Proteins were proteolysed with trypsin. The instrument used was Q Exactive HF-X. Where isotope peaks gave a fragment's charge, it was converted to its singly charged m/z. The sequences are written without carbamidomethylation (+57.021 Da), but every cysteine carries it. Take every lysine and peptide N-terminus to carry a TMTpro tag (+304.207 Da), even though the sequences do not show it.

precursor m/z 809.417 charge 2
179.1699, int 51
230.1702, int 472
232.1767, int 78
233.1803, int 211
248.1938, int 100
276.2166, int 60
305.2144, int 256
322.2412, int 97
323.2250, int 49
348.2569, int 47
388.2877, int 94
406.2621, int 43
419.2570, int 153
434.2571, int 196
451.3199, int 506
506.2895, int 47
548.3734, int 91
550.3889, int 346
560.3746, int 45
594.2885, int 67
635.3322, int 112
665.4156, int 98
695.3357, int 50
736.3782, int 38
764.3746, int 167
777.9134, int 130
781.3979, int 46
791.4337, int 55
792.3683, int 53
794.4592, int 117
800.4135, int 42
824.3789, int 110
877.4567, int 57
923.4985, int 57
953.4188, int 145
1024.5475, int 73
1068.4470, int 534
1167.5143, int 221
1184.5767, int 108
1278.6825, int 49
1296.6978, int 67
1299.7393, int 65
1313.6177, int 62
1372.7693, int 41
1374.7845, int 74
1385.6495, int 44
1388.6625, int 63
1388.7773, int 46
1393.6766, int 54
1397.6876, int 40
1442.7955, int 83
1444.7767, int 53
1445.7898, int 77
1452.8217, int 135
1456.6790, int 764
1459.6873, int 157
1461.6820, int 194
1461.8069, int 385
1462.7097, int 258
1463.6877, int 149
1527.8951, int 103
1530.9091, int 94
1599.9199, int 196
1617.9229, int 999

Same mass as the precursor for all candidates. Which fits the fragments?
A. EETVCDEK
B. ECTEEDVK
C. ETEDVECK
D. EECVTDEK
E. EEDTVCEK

Candidate B. b and y ions that find a matching peak: 4 for A, 14 for B, 4 for C, 4 for D and 4 for E.

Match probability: 99%
Peak assignments:
- y1, 451.3199
- y2, 550.3889
- y3, 665.4156
- y4, 794.4592
- y5, 923.4985
- y6, 1024.5475
- y7, 1184.5767
- b1, 434.2571
- b2, 594.2885
- b3, 695.3357
- b4, 824.3789
- b5, 953.4188
- b6, 1068.4470
- b7, 1167.5143
- a1, 406.2621
- precursor-H2O 2+, 800.4135
- tag ion, 305.2144